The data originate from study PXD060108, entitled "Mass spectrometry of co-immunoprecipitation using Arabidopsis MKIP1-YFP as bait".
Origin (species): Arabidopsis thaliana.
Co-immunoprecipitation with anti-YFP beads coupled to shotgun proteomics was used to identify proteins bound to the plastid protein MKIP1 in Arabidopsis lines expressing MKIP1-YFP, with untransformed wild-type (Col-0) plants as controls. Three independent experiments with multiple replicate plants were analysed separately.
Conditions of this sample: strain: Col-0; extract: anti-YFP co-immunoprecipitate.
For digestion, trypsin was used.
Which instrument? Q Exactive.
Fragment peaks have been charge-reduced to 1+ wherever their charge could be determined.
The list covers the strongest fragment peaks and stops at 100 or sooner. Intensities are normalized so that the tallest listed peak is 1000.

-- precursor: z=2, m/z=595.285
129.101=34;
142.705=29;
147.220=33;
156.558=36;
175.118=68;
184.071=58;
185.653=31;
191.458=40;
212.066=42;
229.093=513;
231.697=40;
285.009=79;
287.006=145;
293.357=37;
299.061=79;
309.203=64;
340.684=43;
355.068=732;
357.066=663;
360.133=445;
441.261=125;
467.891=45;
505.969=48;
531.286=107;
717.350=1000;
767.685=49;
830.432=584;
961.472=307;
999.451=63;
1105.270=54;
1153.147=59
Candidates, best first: {"NNMIGEIENR": "confident"}
Mods: none; Elemental formula: C47H80N16O18S; Explained intensity: 54%; Backbone bonds with an ion: 5 of 9; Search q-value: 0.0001; Neutral mass: 1188.555 Da
Fragment annotation: y1 = 175.118, y4 = 531.286, y6 = 717.350, y7 = 830.432, y8 = 961.472, b2 = 229.093, b3 = 360.133, b2-NH3 = 212.066